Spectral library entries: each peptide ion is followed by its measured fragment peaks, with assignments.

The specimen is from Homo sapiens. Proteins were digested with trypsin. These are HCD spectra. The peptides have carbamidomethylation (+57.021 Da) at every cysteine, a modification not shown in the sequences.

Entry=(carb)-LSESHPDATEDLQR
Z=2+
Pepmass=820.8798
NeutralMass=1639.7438
129.1027: 911 a1
157.0967: 568 b1
175.1191: 1967 y1
179.0927: 481
197.1035: 947 internal SH-CO
225.0986: 1043 internal SH
244.1286: 594 b2
286.1042: 259 internal SES-H2O
304.1146: 280 internal SES
355.1624: 293 b3-H2O
373.1691: 427 b3
416.2614: 2510 y3
508.2558: 450
522.7515: 280 y9++
526.2617: 1009
531.2865: 283 y4
536.2455: 279
541.2598: 539
546.2042: 288
552.2803: 824
554.2566: 282
563.2334: 231
569.2695: 605 a5
579.2531: 293 b5-H2O
580.2481: 267
582.2779: 251 y10-H2O++
582.7797: 285 y10-H2O++ isotope
591.2822: 562 y10++
597.2663: 221 b5
721.3139: 230
743.3420: 222
766.3298: 246
799.3773: 1142
812.3683: 667 p-NH3++
832.4160: 2295 y7
947.4451: 1041 y8
1044.4940: 10000 y9
1181.5559: 740 y10
1182.5242: 247
1268.5833: 261 y11
Confidence: 0.99